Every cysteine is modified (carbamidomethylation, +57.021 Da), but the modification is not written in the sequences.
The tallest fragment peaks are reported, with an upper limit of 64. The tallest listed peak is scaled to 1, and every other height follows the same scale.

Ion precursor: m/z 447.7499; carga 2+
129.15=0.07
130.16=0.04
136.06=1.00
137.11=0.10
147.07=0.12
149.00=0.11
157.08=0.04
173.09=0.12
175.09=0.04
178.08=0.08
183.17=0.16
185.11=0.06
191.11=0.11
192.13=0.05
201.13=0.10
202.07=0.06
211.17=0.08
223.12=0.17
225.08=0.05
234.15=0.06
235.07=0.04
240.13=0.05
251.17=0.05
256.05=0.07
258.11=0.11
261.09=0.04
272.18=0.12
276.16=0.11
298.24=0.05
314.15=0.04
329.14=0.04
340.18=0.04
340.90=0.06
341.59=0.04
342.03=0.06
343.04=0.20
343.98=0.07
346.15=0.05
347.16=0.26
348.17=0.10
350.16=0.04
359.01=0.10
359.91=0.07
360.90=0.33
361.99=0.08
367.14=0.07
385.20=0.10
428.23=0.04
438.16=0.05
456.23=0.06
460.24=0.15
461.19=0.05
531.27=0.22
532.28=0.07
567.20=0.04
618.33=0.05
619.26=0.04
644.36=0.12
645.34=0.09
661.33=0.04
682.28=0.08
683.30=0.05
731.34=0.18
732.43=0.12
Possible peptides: {"YSLALAEK": "99%"}
Modified residues: none | Error: -0.7 ppm | Explained intensity: 27% | Species: Trichodesmium erythraeum | Observed mass: 893.485 Da
Marked peaks: {"147.07": "y1", "276.16": "y2", "347.16": "y3", "460.24": "y4", "531.27": "y5", "644.36": "y6", "731.34": "y7", "251.17": "b2", "129.15": "y1-18", "258.11": "y2-18", "329.14": "y3-18", "346.15": "b3-18", "223.12": "a2", "461.19": "y4 13C", "532.28": "y5 13C"}

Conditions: Taxonomy: Trichodesmium erythraeum IMS101. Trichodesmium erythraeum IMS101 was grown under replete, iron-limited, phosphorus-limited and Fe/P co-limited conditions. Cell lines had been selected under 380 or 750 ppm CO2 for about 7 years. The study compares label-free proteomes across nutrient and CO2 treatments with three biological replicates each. Recorded for this sample: strain: IMS101. Protease for the digest: trypsin. Mass spectrometer: Orbitrap Fusion. Fragment masses are of low resolution, good to about 0.5 m/z.